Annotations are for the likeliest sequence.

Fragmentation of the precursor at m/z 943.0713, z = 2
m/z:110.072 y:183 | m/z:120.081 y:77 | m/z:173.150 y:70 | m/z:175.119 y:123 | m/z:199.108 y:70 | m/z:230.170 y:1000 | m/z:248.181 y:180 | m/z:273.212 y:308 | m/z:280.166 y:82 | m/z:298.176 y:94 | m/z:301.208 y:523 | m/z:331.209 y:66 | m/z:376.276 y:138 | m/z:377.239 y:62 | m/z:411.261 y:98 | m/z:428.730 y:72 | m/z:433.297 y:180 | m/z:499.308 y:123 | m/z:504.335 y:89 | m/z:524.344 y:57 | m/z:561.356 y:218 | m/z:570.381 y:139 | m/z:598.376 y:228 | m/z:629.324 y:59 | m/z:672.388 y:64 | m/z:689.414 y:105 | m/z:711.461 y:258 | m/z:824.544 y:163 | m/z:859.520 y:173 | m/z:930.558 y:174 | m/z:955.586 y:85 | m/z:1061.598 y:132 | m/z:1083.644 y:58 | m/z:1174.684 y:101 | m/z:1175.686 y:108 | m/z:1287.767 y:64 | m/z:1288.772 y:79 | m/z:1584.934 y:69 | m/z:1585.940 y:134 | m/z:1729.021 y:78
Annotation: 376.276: y1 +K(tmt) | 433.297: y2 +G | 504.335: y3 +A | 561.356: y4 +G | 689.414: y5 +Q | 859.520: y7 +GL | 930.558: y8 +A | 1061.598: y9 +M | 1174.684: y10 +L | 1287.767: y11 +I | 1584.934: y14 +PTV | 301.208: b1 +(tmt)-A | 499.308: b3 +PT | 598.376: b4 +V | 711.461: b5 +I | 824.544: b6 +L | 955.586: b7 +M | 1083.644: b9 +AG | 672.388: y5-NH3 | 273.212: a1 | 570.381: a4 | 199.108: internal PT | 280.166: internal PTV-H2O | 298.176: internal PTV | 411.261: internal PTVI | 524.344: internal PTVIL | 230.170: intact tag | 1175.686: y10 M+1 | 1288.772: y11 M+1
First choice: (tmt)-APTVILMAGLQGAGK(tmt)
Estimated probability: 0.99
Mods: a TMT 6/10/11-plex tag on the N-terminus and a TMT 6/10/11-plex tag on K15
Molecular formula: C79[13C]8H151N19[15N]2O22S
Mass error: +0.4 ppm
Cleavages seen: 13 of 14
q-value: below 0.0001
Measured neutral mass: 1884.128 Da

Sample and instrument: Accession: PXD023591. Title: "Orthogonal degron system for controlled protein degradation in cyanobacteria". Material from Synechococcus elongatus PCC 7942 = FACHB-805 was analysed. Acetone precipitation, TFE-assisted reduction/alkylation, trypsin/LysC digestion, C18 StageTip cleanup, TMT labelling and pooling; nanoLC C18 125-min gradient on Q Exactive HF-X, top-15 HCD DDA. Experimental condition: strain: PCC 7942; method: TMT labelling, nanoLC-MS/MS Q Exactive HF-X, HCD DDA; mixed conditions: uninduced, 2 h induced, 4 h induced degron system (3 replicates each). The proteins had been digested by trypsin.